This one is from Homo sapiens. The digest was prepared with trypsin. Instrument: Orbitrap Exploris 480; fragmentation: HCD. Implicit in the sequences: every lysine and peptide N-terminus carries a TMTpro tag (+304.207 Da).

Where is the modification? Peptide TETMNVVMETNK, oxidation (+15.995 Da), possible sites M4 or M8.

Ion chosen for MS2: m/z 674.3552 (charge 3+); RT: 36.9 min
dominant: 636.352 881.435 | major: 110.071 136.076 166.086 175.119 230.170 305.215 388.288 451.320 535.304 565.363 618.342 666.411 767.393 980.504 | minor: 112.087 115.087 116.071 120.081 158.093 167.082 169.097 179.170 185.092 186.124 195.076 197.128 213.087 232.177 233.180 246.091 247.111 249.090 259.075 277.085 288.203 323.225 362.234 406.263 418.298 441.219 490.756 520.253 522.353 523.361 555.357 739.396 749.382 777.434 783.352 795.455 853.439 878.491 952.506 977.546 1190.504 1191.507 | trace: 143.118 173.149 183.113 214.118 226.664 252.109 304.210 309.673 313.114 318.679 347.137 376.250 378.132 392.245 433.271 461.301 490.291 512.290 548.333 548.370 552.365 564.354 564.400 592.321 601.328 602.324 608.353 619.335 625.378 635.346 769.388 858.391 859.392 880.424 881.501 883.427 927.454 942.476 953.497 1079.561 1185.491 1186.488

b4 at 767.393, b5 at 881.435 and b6 at 980.504: consistent with M8, not with M4. Site: M8. Peptide: TETMNVVM[+15.9949]ETNK.

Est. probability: 0.99
Annotation: 186.12 = internal-NV-CO, 214.12 = internal-NV, 246.09 = internal-MN, 247.11 = internal-VM[+15.9949], 249.09 = internal-M[+15.9949]E-CO, 259.08 = internal-M[+15.9949]E-H2O, 277.09 = internal-M[+15.9949]E, 305.22 = tag ion, 347.14 = internal-TMN, 378.13 = internal-M[+15.9949]ET, 406.26 = b1, 451.32 = y1, 535.30 = b2, 548.33 = y2-NH3, 565.36 = y2, 608.35 = a3, 618.34 = b3-H2O, 636.35 = b3, 666.41 = y3, 739.40 = a4, 749.38 = b4-H2O, 767.39 = b4, 795.46 = y4, 853.44 = a5, 878.49 = y5-CH4SO, 881.44 = b5, 952.51 = a6, 980.50 = b6